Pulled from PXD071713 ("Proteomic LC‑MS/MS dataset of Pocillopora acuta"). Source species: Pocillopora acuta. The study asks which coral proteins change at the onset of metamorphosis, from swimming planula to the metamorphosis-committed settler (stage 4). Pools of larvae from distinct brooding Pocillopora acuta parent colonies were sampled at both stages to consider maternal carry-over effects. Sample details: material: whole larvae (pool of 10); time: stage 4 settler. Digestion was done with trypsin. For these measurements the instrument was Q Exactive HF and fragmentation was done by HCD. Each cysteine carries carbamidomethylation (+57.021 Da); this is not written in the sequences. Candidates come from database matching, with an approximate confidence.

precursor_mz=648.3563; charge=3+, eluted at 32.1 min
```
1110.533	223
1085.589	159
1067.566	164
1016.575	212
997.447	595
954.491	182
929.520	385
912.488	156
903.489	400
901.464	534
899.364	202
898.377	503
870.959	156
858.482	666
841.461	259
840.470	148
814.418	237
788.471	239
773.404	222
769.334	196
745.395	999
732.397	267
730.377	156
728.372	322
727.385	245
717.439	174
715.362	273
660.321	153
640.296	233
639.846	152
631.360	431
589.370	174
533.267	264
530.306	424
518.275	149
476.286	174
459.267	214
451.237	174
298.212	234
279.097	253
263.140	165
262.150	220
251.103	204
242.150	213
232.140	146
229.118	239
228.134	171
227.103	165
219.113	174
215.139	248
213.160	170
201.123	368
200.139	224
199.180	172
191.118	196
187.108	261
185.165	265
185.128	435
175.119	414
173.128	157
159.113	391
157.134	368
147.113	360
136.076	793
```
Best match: SVDKTELQLALNTAQVGR, firm
Elemental formula: C82H143N25O29 | Calculated monoisotopic mass: 1942.0484 Da | Precursor error: -0.7 ppm | Order not fixed by the main ion series: S1-V2, D3-E6, Q15-V16
Annotation: y1+ at 175.119; y2+ at 232.140; y4+ at 459.267; y5+ at 530.306; y6+ at 631.360; y7+ at 745.395; y8+ at 858.482; y9+ at 929.520; b2+ at 187.108; b6+ at 660.321; b7+ at 773.404; b8+ at 901.464; b8++ at 451.237; b10+ at 1085.589; y7-H2O+ at 727.385; y7-NH3+ at 728.372; y8-H2O+ at 840.470; y8-NH3+ at 841.461; y9-NH3+ at 912.488; b10-H2O+ at 1067.566; a2+ at 159.113; LAL internal at 298.212